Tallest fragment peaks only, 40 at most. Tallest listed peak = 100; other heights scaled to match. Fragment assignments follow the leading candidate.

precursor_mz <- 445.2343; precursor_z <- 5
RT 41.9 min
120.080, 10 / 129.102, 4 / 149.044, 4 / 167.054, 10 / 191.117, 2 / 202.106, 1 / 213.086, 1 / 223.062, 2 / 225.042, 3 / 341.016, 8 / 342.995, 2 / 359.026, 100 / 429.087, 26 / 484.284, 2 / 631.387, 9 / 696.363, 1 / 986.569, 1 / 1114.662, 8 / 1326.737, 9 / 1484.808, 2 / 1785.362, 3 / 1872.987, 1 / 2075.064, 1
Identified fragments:
631.39 y(5)
1114.66 y(9)
1326.74 y(11) +PD
1484.81 y(13) +GT
1872.99 y(16) +KEM
2075.06 y(18) +AM
129.10 y(1)-H2O
191.12 a(2)
120.08 immonium F
Candidates:
- FAMKEMGTPDVRIDTRLNK, probable, 90%
Modifications: none | Precursor mass error: +0.2 ppm | Share of listed intensity explained: 22% | Backbone bonds with an ion: 6 of 18 | Protein match: Large ribosomal subunit protein eL31 (Rpl31, P62900) | Protein positions: 52-70 | Taxon: Mus musculus | Stretches of unproven order: A2-M3, K4-M6, G7-T8, P9-D10, V11-D14, T15-K19

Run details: The sample is from Mus musculus. Digestion protocol: none (no protease). MS/MS acquired on Q Exactive.